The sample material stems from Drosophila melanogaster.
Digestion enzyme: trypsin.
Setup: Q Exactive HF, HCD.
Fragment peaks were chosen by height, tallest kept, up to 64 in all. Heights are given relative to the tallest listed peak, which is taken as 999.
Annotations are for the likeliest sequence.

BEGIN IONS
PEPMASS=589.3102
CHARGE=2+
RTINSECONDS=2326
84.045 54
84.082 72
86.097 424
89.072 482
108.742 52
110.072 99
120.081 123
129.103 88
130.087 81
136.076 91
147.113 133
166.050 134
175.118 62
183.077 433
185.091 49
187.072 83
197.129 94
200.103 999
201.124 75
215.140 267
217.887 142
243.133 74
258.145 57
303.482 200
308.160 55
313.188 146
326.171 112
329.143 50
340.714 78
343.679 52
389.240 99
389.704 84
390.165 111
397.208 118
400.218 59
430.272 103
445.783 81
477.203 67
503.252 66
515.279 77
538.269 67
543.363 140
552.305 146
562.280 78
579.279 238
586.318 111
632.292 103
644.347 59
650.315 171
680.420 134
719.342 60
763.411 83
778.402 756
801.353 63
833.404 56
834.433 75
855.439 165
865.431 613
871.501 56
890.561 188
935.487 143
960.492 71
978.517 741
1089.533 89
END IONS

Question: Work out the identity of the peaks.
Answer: {"y1 +K": 147.113, "y3 +LE": 389.240, "y4 +Y": 552.305, "y6 +PE": 778.402, "y6++": 389.704, "y7 +S": 865.431, "y8 +L": 978.517, "b2 +AQ": 200.103, "b3 +L": 313.188, "b4 +S": 400.218, "y1-H2O": 129.103, "y1-NH3": 130.087, "y2-H2O": 258.145, "b2-NH3": 183.077, "internal SP": 185.091, "internal LS": 201.124, "internal LE-CO": 215.140, "internal LE": 243.133, "internal PEY": 390.165, "internal SPEY": 477.203, "internal PEYL": 503.252, "internal PEYLE": 632.292, "E-H2O immonium": 84.045, "K-NH3 immonium": 84.082, "L/I immonium": 86.097, "Y immonium": 136.076}

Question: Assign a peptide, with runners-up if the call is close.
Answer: AQLSPEYLEK (very strong, 99%)